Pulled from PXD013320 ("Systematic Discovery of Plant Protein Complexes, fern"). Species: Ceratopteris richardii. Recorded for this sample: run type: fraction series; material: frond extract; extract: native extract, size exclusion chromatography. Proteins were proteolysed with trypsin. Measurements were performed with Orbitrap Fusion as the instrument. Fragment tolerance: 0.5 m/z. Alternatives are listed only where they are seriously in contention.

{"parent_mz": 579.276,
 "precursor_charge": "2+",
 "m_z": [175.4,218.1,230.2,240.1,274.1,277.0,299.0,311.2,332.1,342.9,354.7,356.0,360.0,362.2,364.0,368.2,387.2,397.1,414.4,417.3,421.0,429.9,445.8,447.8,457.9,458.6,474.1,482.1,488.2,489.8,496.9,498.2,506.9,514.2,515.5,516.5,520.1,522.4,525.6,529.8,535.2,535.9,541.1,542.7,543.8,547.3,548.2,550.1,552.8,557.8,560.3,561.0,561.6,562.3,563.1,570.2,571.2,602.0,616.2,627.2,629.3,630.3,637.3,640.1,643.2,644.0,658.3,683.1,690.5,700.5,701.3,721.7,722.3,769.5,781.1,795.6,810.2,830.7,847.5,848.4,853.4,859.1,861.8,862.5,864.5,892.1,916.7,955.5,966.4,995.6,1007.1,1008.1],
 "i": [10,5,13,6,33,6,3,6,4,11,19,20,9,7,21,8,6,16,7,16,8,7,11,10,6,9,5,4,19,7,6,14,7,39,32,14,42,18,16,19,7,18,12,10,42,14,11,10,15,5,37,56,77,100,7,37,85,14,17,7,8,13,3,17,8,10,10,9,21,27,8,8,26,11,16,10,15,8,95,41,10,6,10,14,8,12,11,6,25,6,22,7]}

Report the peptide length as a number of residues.
Residues: 10.

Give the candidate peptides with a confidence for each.
YM(ox)M(ox)ANGALVR
Conf.: secure

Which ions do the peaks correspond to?
175.4 (y(1)); 274.1 (y(2)); 387.2 (y(3)); 515.5 (y(5)); 629.3 (y(6)); 700.5 (y(7)); 847.5 (y(8)); 311.2 (b(2)); 643.2 (b(5)); 966.4 (b(9)-NH3); 955.5 (a(9)); 570.2 (precursor-H2O^2); 571.2 (precursor-NH3^2); 516.5 (y(5) 13C); 848.4 (y(8) 13C)